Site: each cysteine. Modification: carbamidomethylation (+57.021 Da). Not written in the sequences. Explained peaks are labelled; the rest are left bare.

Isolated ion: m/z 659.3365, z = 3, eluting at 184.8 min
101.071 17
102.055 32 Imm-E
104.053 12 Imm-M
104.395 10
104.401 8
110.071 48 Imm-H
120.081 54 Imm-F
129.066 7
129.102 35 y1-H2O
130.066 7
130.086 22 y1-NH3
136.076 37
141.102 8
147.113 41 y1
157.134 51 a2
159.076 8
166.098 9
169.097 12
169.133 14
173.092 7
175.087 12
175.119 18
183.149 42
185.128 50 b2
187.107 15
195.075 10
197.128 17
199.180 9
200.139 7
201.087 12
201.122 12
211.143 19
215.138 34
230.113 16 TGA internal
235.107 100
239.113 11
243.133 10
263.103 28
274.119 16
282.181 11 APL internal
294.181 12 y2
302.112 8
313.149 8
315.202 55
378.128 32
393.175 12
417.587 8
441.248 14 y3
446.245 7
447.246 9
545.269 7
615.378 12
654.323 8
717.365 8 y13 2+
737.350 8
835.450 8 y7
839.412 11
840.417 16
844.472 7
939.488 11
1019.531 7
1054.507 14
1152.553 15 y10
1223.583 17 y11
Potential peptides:
* LAETGAPLAGEMSGHIFFK	fairly confident, 90%
Elemental formula: C90H138N22O26S; Theoretical neutral mass: 1974.9873 Da; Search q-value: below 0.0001; Protein: Phosphomannomutase/phosphoglucomutase (algC, A0ABR4RN27); Position in protein: 312-330

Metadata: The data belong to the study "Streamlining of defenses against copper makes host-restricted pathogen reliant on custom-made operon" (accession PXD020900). Biological source: Bordetella bronchiseptica. Sample details: material: cells; medium: Stainer-Scholte medium. The digesting enzyme was trypsin. Recorded on Q Exactive.